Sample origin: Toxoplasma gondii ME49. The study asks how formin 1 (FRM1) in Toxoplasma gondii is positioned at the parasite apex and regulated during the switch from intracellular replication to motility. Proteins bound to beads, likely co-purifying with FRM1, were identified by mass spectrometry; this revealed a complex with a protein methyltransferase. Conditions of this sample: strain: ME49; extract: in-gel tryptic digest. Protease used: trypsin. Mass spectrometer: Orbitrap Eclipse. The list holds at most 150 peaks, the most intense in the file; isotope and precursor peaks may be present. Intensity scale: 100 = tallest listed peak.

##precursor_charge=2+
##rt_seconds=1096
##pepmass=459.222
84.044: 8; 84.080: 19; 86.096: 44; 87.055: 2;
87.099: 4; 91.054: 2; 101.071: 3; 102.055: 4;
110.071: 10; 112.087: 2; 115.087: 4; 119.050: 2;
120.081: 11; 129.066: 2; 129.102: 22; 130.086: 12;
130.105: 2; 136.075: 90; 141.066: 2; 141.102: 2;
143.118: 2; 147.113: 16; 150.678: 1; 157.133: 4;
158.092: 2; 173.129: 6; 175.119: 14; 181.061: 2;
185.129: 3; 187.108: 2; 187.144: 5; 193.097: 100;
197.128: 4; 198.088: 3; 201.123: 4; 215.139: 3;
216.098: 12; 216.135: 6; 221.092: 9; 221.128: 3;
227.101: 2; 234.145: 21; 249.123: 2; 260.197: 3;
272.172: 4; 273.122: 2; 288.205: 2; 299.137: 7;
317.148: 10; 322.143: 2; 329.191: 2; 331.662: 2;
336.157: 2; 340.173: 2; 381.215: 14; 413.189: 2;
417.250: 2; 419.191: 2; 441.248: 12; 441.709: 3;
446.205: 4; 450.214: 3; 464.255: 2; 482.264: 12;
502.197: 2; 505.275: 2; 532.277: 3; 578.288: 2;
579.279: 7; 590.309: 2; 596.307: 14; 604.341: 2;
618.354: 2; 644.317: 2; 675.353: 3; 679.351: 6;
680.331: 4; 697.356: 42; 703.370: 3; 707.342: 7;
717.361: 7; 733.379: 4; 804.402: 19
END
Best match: GYTNTFSK (near certain)
Intensity explained: 66%; Protein: Cysteine repeat modular protein A (TGRH88_069420, A0A7J6K144); Taxon: Toxoplasma gondii; Neutral mass: 916.429 Da
Fragment assignments:
193.097 a2
136.075 immonium Y
697.356 y6
129.102 y1-H2O
234.145 y2
84.080 immonium K-NH3
147.113 y1
596.307 y5
381.215 y3
216.098 int. TN
482.264 y4
130.086 y1-NH3
120.081 immonium F
317.148 int. TNT
221.092 b2
299.137 int. TNT-H2O
579.279 y5-NH3
216.135 y2-H2O
679.351 y6-H2O
680.331 y6-NH3
450.214 precursor-H2O(2+)
198.088 int. TN-H2O
221.128 int. TF-CO
249.123 int. TF
578.288 y5-H2O
464.255 y4-H2O
340.173 y6-H2O(2+)
322.143 b3
336.157 int. TFS
87.055 immonium N
130.105 y1-H2O+i